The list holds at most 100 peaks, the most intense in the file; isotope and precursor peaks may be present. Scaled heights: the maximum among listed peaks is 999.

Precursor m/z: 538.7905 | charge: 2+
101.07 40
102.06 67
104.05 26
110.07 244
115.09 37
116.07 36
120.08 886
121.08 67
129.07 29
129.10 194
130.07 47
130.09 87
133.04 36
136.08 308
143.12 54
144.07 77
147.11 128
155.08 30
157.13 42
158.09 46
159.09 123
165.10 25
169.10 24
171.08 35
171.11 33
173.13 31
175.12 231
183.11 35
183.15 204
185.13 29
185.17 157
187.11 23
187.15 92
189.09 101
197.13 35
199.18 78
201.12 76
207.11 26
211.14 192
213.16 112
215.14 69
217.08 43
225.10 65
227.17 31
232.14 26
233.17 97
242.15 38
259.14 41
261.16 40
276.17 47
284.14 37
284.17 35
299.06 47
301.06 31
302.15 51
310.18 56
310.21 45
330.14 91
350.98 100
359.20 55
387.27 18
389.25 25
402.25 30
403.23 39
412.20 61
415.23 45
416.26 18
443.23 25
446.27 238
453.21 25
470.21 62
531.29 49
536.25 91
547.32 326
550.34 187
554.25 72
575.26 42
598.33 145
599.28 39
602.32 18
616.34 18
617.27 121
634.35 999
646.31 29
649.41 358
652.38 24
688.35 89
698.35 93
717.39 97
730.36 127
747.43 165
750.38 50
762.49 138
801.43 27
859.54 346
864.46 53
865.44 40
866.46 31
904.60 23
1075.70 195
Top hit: (pyro)-QAFLSTGLTR (confidence 99%)
PTMs: cyclisation to pyroglutamate on the N-terminus
Elemental formula: C48H77N13O15
Calculated mass: 1075.5662 Da
Share of listed intensity explained: 35%
Neutral mass: 1075.566 Da
Residues the ladder does not order: Q1-F3
Peak annotations:
imm Q	101.07
imm F	120.08
imm F M+1	121.08
a2	155.08
y1-NH3	158.09
y1	175.12
y2-NH3	259.14
y2	276.17
a3	302.15
b3	330.14
y3	389.25
a4	415.23
b4	443.23
y4	446.27
y5	547.32
y6-H2O	616.34
y6	634.35
y7	747.43
b8	801.43

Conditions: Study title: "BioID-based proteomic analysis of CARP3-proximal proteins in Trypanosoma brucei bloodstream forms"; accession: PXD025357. Organism: Trypanosoma brucei. Experimental condition: material: cells; time: bloodstream form. Digestion: trypsin. Recorded on Q Exactive. The peak lists were processed by MaxQuant, which moves fragments of known charge to their 1+ m/z.